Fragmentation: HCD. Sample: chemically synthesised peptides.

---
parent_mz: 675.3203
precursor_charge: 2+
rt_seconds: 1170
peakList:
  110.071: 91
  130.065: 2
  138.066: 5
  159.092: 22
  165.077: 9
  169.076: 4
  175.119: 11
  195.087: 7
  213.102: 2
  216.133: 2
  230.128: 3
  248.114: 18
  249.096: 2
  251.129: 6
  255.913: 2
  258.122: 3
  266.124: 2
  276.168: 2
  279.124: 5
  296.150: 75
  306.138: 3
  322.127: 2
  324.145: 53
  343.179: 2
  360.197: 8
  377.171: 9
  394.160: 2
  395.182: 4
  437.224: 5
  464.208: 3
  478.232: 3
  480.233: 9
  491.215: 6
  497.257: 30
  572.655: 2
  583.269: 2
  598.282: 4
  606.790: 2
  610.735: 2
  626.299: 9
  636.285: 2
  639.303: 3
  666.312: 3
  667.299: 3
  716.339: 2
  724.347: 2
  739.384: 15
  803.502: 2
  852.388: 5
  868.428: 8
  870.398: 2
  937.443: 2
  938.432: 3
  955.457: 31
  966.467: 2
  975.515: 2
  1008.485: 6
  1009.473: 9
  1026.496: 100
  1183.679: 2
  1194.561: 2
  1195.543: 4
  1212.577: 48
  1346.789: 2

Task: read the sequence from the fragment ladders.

Precursor record: m/z 675.3203 | charge 2+ | neutral mass 1348.626 Da.

y-ion series, C-terminus onward, starting at 19.018 (water plus a proton):
y1 175.119: +156.101 = R
y3 360.197: +185.078 = perhaps A + N, or G + Q (order unknown)
y4 497.257: +137.060 = H
y5 626.299: +129.042 = E
y6 739.384: +113.085 = L/I
y7 868.428: +129.044 = E
y8 955.457: +87.029 = S
y9 1026.496: +71.039 = A
y10 1212.577: +186.081 = W
Delta (MH+ - last y): 137.06 = H

b ladder from the N-terminus, baseline proton = 1.007:
b2 324.145: +323.138 = perhaps H + W (order unknown)
b3 395.182: +71.037 = A
b(n) 724.347: +329.165 = unidentified residues

Reading, N- to C-terminus: HWASELEH[185.078 Da]R (unresolved stretches are given as masses). Mass does not tell L from I, so L stands for either.

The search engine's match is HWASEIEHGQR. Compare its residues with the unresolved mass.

185.078: GQ, 185.080 by calculation
Calculated mass 1348.627 Da; observed 1348.626 Da.

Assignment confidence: 99%
Labelled peaks: 175.119 [y1] | 360.197 [y3] | 497.257 [y4] | 626.299 [y5] | 739.384 [y6] | 868.428 [y7] | 955.457 [y8] | 478.232 [y8^2+] | 1026.496 [y9] | 1212.577 [y10] | 606.790 [y10^2+] | 324.145 [b2] | 395.182 [b3] | 724.347 [b6] | 480.233 [y4-NH3] | 937.443 [y8-H2O] | 938.432 [y8-NH3] | 1008.485 [y9-H2O] | 1009.473 [y9-NH3] | 1194.561 [y10-H2O] | 1195.543 [y10-NH3] | 598.282 [y10-NH3^2+] | 377.171 [b3-H2O] | 464.208 [b4-H2O] | 296.150 [a2] | 666.312 [p-H2O^2+] | 195.087 [internal HG] | 230.128 [internal WA-CO] | 258.122 [internal WA] | 110.071 [imm. H] | 159.092 [imm. W]